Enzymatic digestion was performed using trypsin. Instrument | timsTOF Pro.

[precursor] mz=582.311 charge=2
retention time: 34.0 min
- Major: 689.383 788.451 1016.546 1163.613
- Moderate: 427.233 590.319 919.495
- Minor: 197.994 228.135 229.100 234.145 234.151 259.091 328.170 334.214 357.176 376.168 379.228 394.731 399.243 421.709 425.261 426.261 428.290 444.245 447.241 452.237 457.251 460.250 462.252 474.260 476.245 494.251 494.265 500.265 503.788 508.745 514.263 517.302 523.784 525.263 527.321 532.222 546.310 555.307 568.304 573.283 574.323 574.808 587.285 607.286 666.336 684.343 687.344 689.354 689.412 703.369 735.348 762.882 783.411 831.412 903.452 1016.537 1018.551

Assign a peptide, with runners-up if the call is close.
FPMVVQEVSK, confident

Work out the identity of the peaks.
234.145: y2 | 462.252: y4 | 590.319: y5 | 689.383: y6 | 788.451: y7 | 394.731: y7++ | 919.495: y8 | 460.250: y8++ | 1016.546: y9 | 376.168: b3 | 831.412: b7 | 444.245: y4-H2O | 573.283: y5-NH3 | 500.265: y9-NH3++ | 1163.613: prec | 228.135: int. VQ | 229.100: int. PM | 328.170: int. PMV | 357.176: int. VQE | 684.343: int. PMVVQE

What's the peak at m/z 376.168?
It is b3 at m/z 376.168: the first 3 residues (FPM), charge 1+.

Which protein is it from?
Leu/Ile/Val-binding protein homolog 4 (BruAb2_0024, Q57A58), residues 369 to 378.

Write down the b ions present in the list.
b3 and b7.

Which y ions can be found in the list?
y2, y4, y5, y6, y7, y8 and y9.